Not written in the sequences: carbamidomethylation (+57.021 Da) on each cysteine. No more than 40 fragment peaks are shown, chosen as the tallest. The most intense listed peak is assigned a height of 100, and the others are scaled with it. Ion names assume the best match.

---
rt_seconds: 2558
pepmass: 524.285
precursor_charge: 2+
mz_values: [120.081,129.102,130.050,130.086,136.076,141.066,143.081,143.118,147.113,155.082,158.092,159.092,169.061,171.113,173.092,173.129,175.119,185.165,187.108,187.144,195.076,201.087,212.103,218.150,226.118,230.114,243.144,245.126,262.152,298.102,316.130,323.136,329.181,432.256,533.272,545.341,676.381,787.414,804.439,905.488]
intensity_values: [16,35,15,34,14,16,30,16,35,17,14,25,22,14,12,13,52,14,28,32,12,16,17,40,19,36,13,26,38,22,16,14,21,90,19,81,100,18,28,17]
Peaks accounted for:
175.119: y1
262.152: y2
432.256: y4
545.341: y5
676.381: y6
804.439: y7
905.488: y8
143.081: b2
158.092: y1-NH3
245.126: y2-NH3
787.414: y7-NH3
226.118: b3-H2O
143.118: internal LG-CO
155.082: internal AT-H2O
171.113: internal LG
173.092: internal AT
212.103: internal TQ-H2O
230.114: internal TQ
Best candidate: AATQMLGISR
ID confidence: confident, 99%
Mods: none | Elemental formula: C43H78N14O14S | Theoretical neutral mass: 1046.5543 Da | Share of listed intensity explained: 57% | Backbone bonds with an ion: 7 of 9 | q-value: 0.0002 | Protein: Probable aminohydrolase (PMI3674, B4EXM4) | Position in protein: 250-259 | Precursor neutral mass: 1046.555 Da | Peptide ends: one end was not made by the enzyme

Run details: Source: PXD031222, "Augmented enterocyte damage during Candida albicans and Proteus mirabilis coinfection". The study's record names Candida albicans and Proteus mirabilis HI4320. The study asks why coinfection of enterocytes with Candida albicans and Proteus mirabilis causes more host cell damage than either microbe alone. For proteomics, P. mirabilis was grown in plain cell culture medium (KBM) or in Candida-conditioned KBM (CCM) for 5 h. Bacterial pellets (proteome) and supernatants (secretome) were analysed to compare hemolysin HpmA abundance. Sample conditions: strain: HI4320; medium: KBM cell culture medium; treatment: none (unconditioned medium); time: 5 h. Enzyme: trypsin. Instrument = Q Exactive HF.